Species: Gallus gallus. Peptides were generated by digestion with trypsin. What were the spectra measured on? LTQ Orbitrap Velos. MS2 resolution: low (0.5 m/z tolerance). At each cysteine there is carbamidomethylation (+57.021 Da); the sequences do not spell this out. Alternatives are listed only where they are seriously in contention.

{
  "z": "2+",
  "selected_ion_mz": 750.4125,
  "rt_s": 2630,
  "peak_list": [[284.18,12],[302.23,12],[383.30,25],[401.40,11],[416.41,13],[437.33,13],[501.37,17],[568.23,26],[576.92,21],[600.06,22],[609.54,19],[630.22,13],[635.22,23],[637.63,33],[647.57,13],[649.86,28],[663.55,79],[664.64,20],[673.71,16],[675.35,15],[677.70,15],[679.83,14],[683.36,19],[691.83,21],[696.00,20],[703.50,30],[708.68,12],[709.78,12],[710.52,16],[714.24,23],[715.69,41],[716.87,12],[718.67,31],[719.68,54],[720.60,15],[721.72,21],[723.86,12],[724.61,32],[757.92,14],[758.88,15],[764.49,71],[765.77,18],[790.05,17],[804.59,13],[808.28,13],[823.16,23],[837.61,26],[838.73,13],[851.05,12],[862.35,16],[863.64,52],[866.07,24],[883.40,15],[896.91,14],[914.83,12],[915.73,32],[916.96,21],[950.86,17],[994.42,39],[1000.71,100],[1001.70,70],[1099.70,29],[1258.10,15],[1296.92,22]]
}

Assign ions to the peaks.
663.55 (y(6)), 764.49 (y(7)), 863.64 (y(8)), 1000.71 (y(9)), 1099.70 (y(10)), 600.06 (y(11)++), 302.23 (b(3)), 401.40 (b(4)), 637.63 (b(6)), 837.61 (b(8)), 1296.92 (b(12)), 677.70 (b(13)++), 718.67 (b(7)-H2O), 609.54 (a(6)), 664.64 (y(6) isotope), 838.73 (b(8) isotope), 1001.70 (y(9) isotope)

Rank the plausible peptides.
TTVVVHVTPSFQGK
Assignment confidence: very strong

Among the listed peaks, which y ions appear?
y6, y7, y8, y9, y10 and y11.

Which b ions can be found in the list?
b3, b4, b6, b8, b12 and b13.

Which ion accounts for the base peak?
The peak at m/z 1000.71 is assigned to y(9), which represents the last 9 residues (HVTPSFQGK), charge 1+.